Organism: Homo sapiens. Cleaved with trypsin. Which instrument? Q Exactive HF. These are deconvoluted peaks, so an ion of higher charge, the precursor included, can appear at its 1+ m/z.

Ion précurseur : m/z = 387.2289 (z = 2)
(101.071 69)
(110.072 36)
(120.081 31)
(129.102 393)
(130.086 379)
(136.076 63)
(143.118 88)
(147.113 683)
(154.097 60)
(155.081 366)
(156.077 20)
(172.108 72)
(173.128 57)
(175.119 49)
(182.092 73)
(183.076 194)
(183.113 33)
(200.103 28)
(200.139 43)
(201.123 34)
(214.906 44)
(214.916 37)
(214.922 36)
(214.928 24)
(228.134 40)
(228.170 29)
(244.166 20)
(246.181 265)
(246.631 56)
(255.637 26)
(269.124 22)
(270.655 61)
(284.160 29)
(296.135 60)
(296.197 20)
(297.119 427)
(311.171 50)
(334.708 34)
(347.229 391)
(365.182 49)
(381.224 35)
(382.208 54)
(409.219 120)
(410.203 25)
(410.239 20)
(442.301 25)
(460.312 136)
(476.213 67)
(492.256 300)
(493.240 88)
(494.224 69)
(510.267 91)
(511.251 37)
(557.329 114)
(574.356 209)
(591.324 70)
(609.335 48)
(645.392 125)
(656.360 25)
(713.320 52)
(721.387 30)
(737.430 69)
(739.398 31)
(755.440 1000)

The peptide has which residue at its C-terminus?
Lysine (K)

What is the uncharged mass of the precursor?
772.443 Da, calculated as (m/z − 1.00728) × 2.

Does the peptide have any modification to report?
No modification to report.

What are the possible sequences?
QANLTVK - confident, 99%

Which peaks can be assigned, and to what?
a_1 101.071
y_1-H2O 129.102
y_1-NH3 130.086
y_1 147.113
a_2 172.108
int. TV-CO 173.128
b_2-H2O 182.092
b_2-NH3 183.076
int. TV-H2O 183.113
b_2 200.103
int. NL-CO 200.139
int. TV 201.123
int. NL 228.134
y_2-H2O 228.170
y_2 246.181
b_3-H2O 296.135
b_3-NH3 297.119
y_3 347.229
b_4-H2O 409.219
b_4-NH3 410.203
y_4-H2O 442.301
y_4 460.312
b_5-H2O 510.267
b_5-NH3 511.251
y_5-NH3 557.329
y_5 574.356
b_6-H2O 609.335
y_6 645.392

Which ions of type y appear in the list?
y1, y2, y3, y4, y5 and y6.

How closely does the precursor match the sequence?
The theoretical m/z is 387.2294, which gives an error of -1.4 ppm.

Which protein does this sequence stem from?
Galectin-1 (LGALS1, P09382), residues 94 to 100.